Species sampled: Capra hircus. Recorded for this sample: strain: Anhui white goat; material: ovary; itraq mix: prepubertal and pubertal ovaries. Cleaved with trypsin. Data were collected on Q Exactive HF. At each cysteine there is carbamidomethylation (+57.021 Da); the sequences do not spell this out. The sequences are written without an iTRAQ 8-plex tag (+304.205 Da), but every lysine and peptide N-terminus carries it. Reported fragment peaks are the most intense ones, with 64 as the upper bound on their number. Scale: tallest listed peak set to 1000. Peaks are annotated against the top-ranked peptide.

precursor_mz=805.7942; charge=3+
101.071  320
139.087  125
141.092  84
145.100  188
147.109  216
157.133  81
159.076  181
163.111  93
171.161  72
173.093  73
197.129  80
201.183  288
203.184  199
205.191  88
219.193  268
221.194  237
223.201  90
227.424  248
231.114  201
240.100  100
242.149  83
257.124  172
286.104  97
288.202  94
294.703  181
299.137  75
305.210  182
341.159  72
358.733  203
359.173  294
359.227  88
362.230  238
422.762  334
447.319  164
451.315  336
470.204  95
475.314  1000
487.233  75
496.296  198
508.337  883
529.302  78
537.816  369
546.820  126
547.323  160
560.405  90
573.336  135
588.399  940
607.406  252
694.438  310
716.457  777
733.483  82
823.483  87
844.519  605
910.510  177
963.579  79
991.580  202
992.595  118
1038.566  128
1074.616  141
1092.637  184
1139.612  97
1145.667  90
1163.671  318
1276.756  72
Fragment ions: b2 475.314; b3 588.399; y2 508.337; b4 716.457; b5 844.519; y1 451.315; imm(Q) 101.071; b8 1163.671; y4 694.438; y3 607.406; b1 362.230; b6 991.580; b7 1092.637; cleaved tag 305.210; TG internal 159.076; y6 910.510; QQ internal 257.124; a2 447.319; b7-H2O 1074.616; y8 1038.566; y9 1139.612; b8-H2O 1145.667; a3 560.405; y5 823.483; IQ internal 242.149; TA internal 173.093; b9 1276.756
Candidates:
- GLIQQFTAITGASESVGK, 99%
Modifications: only the fixed ones
Elemental formula: C93[13C]14H179N27[15N]2O33
Monoisotopic mass: 2414.3630 Da
Share of listed intensity explained: 59%
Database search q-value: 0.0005
Source protein: UBX domain-containing protein 7 (UBXN7, A0A452DSV5)
Position in protein: 15-32
Organism: Capra hircus
Observed mass: 2414.361 Da
Residues the ladder does not order: G11-A12